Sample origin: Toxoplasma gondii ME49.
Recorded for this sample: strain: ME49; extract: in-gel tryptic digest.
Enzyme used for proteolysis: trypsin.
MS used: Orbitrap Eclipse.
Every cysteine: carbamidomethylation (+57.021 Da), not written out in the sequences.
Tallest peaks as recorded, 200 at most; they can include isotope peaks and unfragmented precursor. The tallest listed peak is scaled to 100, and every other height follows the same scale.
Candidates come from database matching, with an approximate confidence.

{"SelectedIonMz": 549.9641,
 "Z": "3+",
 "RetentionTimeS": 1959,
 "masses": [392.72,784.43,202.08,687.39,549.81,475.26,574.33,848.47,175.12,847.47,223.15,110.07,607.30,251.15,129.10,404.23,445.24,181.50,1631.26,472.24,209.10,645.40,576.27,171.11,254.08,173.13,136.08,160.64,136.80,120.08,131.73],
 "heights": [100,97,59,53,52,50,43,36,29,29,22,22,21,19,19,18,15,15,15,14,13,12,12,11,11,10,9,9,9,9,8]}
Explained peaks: imm. H (110.07), y1 (175.12), b2 (209.10), y3 (404.23), b9-H2O 2+ (472.24), y4 (475.26), y5 (574.33), b5 (576.27)
ID: AHVHMLNGTLVATQR
Conf.: 90%
Other candidates: n/a
Modifications: none
Calculated mass: 1646.8675 Da
Mass error: +1.8 ppm
Share of listed intensity explained: 24%
Bond coverage: 6 of 14
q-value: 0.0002
Species: Toxoplasma gondii
Neutral mass: 1646.870 Da